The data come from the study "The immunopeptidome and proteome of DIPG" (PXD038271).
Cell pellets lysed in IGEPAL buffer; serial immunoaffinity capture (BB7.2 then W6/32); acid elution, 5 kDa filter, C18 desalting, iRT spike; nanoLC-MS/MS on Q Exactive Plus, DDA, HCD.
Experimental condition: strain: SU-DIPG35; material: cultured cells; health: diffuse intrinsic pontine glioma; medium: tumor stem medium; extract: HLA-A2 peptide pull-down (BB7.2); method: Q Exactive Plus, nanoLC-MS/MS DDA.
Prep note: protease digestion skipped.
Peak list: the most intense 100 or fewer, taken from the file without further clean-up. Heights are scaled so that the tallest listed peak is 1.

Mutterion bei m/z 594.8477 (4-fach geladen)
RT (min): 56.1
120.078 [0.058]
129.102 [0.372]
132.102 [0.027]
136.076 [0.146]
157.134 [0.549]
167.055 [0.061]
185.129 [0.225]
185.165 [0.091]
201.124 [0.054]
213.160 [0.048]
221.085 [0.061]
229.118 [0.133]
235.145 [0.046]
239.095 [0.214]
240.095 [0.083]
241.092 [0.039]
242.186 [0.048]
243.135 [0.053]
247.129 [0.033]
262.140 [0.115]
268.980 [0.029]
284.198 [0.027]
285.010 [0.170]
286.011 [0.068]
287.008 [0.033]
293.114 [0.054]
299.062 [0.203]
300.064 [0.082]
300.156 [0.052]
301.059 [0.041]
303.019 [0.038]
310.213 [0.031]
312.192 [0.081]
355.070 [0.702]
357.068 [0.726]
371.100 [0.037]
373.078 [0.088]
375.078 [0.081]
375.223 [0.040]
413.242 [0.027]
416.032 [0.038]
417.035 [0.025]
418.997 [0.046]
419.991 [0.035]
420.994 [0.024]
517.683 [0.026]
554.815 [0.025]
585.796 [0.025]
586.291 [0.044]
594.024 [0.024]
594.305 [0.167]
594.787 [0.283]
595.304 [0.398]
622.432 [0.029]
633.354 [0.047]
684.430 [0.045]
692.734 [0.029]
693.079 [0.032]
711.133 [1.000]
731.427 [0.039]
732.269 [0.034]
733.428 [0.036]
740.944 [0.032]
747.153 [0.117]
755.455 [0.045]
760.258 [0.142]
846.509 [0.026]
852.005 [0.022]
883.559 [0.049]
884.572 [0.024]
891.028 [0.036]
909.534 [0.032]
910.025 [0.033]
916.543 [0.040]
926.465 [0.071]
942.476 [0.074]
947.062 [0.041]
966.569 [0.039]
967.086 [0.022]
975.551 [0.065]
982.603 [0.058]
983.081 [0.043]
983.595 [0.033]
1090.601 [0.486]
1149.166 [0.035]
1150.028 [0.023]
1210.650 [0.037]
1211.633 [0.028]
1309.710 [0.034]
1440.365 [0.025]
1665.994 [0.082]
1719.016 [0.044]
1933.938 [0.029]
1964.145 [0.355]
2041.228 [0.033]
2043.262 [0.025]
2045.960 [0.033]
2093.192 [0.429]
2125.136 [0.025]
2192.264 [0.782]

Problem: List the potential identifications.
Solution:
1. AIVEALNGKEVAAQVKAPLVLKD, very high, 99%

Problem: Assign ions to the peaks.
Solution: 262.140 y2+, 375.223 y3+, 684.430 y6+, 755.455 y7+, 883.559 y8+, 740.944 y14++, 1665.994 y16+, 947.062 y18++, 1964.145 y19+, 2093.192 y20+, 2192.264 y21+, 731.427 y21+++, 185.129 b2+, 284.198 b3+, 413.242 b4+, 157.134 a2+, 300.156 int(VEA), 310.213 int(PLV)